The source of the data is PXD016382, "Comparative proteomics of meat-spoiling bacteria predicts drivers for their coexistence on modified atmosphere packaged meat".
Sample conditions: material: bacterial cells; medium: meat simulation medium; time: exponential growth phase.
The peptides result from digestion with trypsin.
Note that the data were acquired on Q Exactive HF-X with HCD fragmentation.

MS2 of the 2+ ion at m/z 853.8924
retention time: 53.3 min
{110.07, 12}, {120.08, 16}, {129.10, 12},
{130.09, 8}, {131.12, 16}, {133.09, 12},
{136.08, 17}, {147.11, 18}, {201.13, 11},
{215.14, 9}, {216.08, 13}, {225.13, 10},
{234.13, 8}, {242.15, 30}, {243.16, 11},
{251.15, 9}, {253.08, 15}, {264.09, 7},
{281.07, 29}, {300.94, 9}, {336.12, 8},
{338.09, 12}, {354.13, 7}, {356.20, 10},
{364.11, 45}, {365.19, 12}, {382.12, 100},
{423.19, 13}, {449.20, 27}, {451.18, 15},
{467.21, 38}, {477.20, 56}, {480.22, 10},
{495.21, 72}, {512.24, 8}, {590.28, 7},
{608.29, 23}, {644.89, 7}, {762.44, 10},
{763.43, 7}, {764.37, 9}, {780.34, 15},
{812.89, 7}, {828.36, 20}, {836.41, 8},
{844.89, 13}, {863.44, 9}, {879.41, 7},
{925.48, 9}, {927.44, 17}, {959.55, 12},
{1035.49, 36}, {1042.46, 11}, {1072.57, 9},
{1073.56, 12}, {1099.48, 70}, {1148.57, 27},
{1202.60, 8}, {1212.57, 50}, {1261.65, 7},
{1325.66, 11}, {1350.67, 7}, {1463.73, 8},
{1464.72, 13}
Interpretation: C[Pyro-carbamidomethyl]HTILGDVSNFDM[Oxidation]AK
Estimated probability: 0.75
Measured neutral mass: 1705.770 Da
Annotated peaks:
m/z 110.07: imm H
m/z 120.08: imm F
m/z 129.10: y1-H2O
m/z 130.09: y1-NH3
m/z 147.11: y1
m/z 201.13: y2-NH3
m/z 215.14: internal-TI
m/z 253.08: a2
m/z 281.07: b2
m/z 354.13: a3
m/z 364.11: b3-H2O
m/z 365.19: y3
m/z 382.12: b3
m/z 467.21: a4
m/z 477.20: b4-H2O
m/z 480.22: y4
m/z 495.21: b4
m/z 590.28: b5-H2O
m/z 608.29: b5
m/z 764.37: y7-CH4SO
m/z 780.34: b7
m/z 828.36: y7
m/z 844.89: prec-H2O^2+
m/z 863.44: y8-CH4SO
m/z 879.41: b8
m/z 927.44: y8
m/z 1035.49: y10-CH4SO
m/z 1042.46: y9
m/z 1099.48: y10
m/z 1148.57: y11-CH4SO
m/z 1212.57: y11
m/z 1261.65: y12-CH4SO
m/z 1325.66: y12